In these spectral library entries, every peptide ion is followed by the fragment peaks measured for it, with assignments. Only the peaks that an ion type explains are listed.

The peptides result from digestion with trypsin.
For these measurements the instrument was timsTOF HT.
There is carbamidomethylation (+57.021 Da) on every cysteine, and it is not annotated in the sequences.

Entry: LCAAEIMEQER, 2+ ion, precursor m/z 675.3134
```text
	274.122  26 b2
	303.111  12 internal-CAA
	345.162  21 b3
	416.196  21 b4
	432.154  21 internal-CAAE
	432.221  19 y3
	545.241  30 b5
	561.261  27 y4
	618.768  17 y10²⁺
	658.325  16 b6
	666.312  13 prec-H2O²⁺
	692.302  84 y5
	789.363  10 b7
	805.385  47 y6
	916.405  7 y7-H2O
	934.431  49 y7
	1005.469  54 y8
	1046.477  5 b9
	1076.505  86 y9
	1236.525  35 y10
	1349.621  100 prec
```
Probability: 0.99